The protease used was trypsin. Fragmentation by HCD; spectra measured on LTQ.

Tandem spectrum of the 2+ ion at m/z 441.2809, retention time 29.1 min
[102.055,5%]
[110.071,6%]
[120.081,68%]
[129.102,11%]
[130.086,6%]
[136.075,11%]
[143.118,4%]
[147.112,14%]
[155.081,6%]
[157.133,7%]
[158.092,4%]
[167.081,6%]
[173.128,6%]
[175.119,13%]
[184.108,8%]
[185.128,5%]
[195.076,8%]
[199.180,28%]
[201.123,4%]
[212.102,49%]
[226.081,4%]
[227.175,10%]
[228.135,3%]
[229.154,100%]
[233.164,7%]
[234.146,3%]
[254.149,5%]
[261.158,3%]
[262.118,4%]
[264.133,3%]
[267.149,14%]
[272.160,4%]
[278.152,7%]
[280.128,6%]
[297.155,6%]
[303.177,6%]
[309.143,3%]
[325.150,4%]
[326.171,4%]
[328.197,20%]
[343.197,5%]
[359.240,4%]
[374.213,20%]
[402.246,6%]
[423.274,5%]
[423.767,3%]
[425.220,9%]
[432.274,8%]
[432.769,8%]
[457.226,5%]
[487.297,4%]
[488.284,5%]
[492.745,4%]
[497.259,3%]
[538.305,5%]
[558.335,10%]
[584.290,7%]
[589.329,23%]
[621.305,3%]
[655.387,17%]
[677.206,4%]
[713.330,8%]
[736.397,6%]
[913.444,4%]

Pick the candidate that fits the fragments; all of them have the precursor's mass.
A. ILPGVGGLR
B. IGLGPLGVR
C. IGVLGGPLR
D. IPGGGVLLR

Chosen: A (ILPGVGGLR).

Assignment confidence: strong
Assigned peaks: [(158.092, "y1-NH3"), (175.119, "y1"), (199.180, "a2"), (227.175, "b2"), (328.197, "y7++"), (402.246, "y4"), (432.274, "p-H2O++"), (432.769, "p-NH3++"), (558.335, "y6"), (655.387, "y7")]